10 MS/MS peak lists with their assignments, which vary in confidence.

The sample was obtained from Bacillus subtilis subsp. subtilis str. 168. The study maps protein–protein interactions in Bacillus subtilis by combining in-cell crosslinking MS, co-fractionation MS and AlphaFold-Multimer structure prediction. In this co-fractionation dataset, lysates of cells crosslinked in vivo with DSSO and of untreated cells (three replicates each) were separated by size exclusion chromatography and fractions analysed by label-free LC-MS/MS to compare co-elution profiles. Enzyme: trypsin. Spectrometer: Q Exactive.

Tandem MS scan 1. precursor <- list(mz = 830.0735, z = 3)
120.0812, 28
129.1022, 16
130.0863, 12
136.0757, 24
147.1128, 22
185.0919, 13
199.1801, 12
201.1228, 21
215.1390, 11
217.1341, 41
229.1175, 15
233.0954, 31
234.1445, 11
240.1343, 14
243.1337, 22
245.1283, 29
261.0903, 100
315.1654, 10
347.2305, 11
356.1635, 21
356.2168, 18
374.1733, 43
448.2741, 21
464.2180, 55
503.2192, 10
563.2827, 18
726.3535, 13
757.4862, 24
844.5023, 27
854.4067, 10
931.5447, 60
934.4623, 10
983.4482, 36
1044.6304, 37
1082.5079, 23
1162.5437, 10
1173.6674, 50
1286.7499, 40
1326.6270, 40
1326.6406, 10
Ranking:
* ISGAVGTYANIDPFVEQYVC[+71.0371]E[+14.0157]K (confidence 0.40)
Precursor neutral mass: 2487.199 Da
Assigned peaks: 120.0812 (F immonium), 129.1022 (y1-H2O), 130.0863 (y1-NH3), 136.0757 (Y immonium), 147.1128 (y1), 201.1228 (b2), 240.1343 (b3-H2O), 315.1654 (SGAV internal), 464.2180 (y3), 563.2827 (y4), 726.3535 (y5), 854.4067 (y6), 934.4623 (b10), 983.4482 (y7), 1082.5079 (y8), 1326.6406 (y10)

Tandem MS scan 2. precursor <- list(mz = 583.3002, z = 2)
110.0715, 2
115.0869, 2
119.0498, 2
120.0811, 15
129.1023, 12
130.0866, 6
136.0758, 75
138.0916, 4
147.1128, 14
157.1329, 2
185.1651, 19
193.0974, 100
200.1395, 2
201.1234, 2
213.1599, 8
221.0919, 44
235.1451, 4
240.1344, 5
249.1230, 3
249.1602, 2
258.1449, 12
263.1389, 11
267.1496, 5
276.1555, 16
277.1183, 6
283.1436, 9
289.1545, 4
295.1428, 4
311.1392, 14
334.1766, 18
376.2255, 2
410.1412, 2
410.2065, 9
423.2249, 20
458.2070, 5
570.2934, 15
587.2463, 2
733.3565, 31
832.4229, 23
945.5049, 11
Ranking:
* GYLVYFFEK (confidence 0.99)
Mods: none
Elemental formula: C60H80N10O14
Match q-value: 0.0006
Protein: Glucose-6-phosphate isomerase (pgi, P80860)
Precursor neutral mass: 1164.586 Da
Assigned peaks: 120.0811 (F immonium), 129.1023 (y1-H2O), 130.0866 (y1-NH3), 136.0758 (Y immonium), 147.1128 (y1), 185.1651 (LV-CO internal), 193.0974 (a2), 213.1599 (LV internal), 221.0919 (b2), 235.1451 (VY-CO internal), 249.1230 (FE-CO internal), 258.1449 (y2-H2O), 263.1389 (VY internal), 267.1496 (FF-CO internal), 276.1555 (y2), 277.1183 (FE internal), 283.1436 (YF-CO internal), 295.1428 (FF internal), 311.1392 (YF internal), 334.1766 (b3), 376.2255 (YLV internal), 410.2065 (VYF internal), 423.2249 (y3), 458.2070 (YFF internal), 570.2934 (y4), 587.2463 (YFFE internal), 733.3565 (y5), 832.4229 (y6), 945.5049 (y7)

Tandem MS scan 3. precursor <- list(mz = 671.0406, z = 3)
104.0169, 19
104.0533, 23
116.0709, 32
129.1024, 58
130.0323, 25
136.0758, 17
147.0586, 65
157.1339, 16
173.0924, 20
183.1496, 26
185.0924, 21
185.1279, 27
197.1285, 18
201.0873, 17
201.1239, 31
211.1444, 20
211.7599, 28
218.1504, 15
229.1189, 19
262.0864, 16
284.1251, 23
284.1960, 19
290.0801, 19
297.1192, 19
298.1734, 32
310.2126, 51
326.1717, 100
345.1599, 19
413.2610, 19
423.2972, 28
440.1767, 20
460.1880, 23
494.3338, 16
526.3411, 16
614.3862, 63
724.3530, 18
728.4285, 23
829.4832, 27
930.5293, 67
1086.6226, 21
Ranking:
* EANE(+14.02)LGILAGVTTNPSLVAK (confidence 0.40)
Precursor neutral mass: 2010.100 Da
Assigned peaks: 129.1024 (y1-H2O), 173.0924 (a2), 201.0873 (b2), 201.1239 (y2-NH3), 218.1504 (y2), 284.1960 (LGI internal), 297.1192 (b3-H2O), 440.1767 (b4-H2O), 614.3862 (y6), 724.3530 (b7-NH3), 728.4285 (y7), 829.4832 (y8), 930.5293 (y9), 1086.6226 (y11)

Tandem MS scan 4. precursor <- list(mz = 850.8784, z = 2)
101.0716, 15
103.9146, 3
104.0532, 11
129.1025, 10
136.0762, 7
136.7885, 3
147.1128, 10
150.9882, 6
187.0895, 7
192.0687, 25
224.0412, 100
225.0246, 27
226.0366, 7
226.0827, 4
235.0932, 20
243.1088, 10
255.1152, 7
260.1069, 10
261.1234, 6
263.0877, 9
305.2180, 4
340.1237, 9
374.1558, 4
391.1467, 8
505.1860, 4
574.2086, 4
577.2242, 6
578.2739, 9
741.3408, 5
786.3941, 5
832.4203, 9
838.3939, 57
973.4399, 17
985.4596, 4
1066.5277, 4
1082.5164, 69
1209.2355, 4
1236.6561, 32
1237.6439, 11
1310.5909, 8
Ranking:
* MMQNNPFPYSNTEK (confidence 0.90)
Mods: none
Elemental formula: C73H109N19O24S2
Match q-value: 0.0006
Protein: Uncharacterized protein YtqA (ytqA, O35008)
Precursor neutral mass: 1699.742 Da
Assigned peaks: 101.0716 (Q immonium), 104.0532 (M immonium), 129.1025 (y1-H2O), 136.0762 (Y immonium), 147.1128 (y1), 235.0932 (a2), 263.0877 (b2), 391.1467 (b3), 505.1860 (b4), 578.2739 (y5), 741.3408 (y6), 838.3939 (y7), 985.4596 (y8), 1082.5164 (y9), 1310.5909 (y11)

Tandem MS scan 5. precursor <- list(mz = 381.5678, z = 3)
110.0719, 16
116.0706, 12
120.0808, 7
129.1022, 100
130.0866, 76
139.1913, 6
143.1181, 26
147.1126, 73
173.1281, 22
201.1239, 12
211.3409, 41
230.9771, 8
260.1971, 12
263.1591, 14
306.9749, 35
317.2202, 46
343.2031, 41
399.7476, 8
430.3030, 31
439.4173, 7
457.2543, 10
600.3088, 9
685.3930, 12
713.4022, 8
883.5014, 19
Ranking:
* GKRDE(+14.02)LLGLK (confidence 0.70)
* GKR(+14.02)DELLGLK (confidence 0.10)
* GKRD(+14.02)ELLGLK (confidence 0.10)
Positional isomers that this scan does not fully resolve.
Protein: DNA-directed RNA polymerase subunit beta' (rpoC, P37871)
Precursor neutral mass: 1141.682 Da
Assigned peaks (first sequence): 129.1022 (y1-H2O), 130.0866 (y1-NH3), 147.1126 (y1), 260.1971 (y2), 317.2202 (y3), 430.3030 (y4), 457.2543 (b4), 600.3088 (b5), 713.4022 (b6), 883.5014 (b8)

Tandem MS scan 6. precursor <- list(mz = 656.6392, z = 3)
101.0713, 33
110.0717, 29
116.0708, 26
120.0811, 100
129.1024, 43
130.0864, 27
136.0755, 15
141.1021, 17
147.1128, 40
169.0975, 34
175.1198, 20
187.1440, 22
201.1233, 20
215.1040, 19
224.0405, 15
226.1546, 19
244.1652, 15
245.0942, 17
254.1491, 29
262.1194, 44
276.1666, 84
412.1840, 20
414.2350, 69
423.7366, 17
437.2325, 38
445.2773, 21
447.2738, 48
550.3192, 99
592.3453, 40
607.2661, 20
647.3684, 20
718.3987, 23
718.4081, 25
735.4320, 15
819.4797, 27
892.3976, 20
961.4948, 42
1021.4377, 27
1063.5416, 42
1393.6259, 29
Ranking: unidentified
Precursor neutral mass: 1966.896 Da

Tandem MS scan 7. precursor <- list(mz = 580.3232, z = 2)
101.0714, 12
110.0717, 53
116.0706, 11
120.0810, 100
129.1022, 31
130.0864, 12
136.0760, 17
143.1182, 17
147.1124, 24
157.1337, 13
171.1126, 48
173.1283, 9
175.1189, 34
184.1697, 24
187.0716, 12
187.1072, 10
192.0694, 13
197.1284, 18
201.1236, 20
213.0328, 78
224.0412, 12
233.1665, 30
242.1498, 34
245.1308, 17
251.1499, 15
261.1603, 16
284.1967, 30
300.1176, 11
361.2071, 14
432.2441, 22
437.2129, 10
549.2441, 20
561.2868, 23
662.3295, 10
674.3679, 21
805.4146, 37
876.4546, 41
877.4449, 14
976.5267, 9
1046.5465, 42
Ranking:
* IGLAMIEAAE(+14.02)K (confidence 0.90)
Mods: methylation on E10
Elemental formula: C51H90N12O16S
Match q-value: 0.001
Protein: Cysteine synthase (cysK, P37887)
Precursor neutral mass: 1158.632 Da
Assigned peaks: 129.1022 (y1-H2O), 130.0864 (y1-NH3), 143.1182 (a2), 147.1124 (y1), 171.1126 (b2), 242.1498 (GLA internal), 284.1967 (b3), 361.2071 (y3), 432.2441 (y4), 561.2868 (y5), 674.3679 (y6), 805.4146 (y7), 876.4546 (y8), 1046.5465 (y10)

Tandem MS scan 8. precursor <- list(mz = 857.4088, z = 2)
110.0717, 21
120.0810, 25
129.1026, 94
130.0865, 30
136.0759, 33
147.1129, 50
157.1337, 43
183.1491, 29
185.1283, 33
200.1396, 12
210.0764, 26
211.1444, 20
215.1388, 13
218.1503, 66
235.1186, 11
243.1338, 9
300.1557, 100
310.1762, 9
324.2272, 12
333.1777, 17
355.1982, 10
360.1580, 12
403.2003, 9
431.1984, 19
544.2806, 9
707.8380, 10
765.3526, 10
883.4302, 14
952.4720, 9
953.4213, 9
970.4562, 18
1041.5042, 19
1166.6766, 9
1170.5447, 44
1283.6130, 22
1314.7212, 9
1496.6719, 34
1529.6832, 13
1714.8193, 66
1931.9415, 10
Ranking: unknown
Precursor neutral mass: 1712.803 Da

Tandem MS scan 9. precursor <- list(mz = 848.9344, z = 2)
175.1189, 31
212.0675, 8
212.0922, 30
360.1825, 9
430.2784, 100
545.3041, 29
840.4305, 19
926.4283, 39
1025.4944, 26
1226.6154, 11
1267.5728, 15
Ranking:
* KTNQTVVHEDN(+0.98)AAIR (confidence 0.90)
Mods: deamidation on N11
Elemental formula: C70H117N23O26
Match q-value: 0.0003
Protein: Large ribosomal subunit protein uL30 (rpmD, P19947)
Precursor neutral mass: 1695.854 Da
Assigned peaks: 175.1189 (y1), 430.2784 (y4), 545.3041 (y5), 840.4305 (p-NH3++), 926.4283 (y8), 1025.4944 (y9), 1267.5728 (b11)

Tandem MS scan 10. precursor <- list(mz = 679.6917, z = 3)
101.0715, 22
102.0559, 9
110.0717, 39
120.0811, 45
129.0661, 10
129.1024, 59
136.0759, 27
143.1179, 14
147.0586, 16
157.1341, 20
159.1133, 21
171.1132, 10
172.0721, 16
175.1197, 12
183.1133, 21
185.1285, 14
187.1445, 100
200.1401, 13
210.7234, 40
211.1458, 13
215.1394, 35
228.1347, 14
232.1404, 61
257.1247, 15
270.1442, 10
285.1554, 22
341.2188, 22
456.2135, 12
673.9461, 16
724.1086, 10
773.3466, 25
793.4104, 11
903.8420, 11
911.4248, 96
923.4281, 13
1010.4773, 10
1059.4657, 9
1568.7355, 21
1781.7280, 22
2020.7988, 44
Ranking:
* TLSSIIGVQQVPE(+14.02)EETHR (confidence 0.15)
* TLSSIIGVQQVPEE(+14.02)ETHR (confidence 0.15)
* TLSSIIGVQQVPEEE(+14.02)THR (confidence 0.15)
Positional isomers that this scan does not fully resolve.
Precursor neutral mass: 2036.053 Da
Assigned peaks (first sequence): 101.0715 (Q immonium), 102.0559 (E immonium), 110.0717 (H immonium), 175.1197 (y1), 187.1445 (a2), 215.1394 (b2), 285.1554 (GVQ internal), 456.2135 (y7++), 911.4248 (y7), 1010.4773 (y8)